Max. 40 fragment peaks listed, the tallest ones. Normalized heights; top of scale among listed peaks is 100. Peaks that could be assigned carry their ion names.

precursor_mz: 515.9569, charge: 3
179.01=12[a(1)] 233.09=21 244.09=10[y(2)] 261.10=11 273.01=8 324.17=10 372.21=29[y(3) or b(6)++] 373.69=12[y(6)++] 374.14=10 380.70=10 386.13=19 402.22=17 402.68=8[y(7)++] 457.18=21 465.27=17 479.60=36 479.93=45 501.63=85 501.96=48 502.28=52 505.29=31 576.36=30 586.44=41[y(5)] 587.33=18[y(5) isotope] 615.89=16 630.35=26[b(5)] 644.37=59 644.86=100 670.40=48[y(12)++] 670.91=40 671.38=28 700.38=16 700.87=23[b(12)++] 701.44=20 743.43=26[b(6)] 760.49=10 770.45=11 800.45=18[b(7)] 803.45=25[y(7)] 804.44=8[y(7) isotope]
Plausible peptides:
1. (+43.01)-YGRPLLGC(+57.02)TIKPK	probable
Modified residues: carbamylation on the N-terminus and carbamidomethylation on C8 | Molecular formula: C69H116N20O18S | Backbone bonds with an ion: 7 of 12 | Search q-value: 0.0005 | Species: Acidithiobacillus caldus | Neutral mass: 1544.849 Da | Residues whose order the peaks leave open: G2-L5, T9-K11

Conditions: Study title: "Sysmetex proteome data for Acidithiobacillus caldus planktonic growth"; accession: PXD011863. The material is from Acidithiobacillus caldus. The sample: material: planktonic cells. Proteins were subjected to digestion with trypsin. MS used: LTQ Orbitrap Elite. MS2 resolution: low (0.5 m/z tolerance).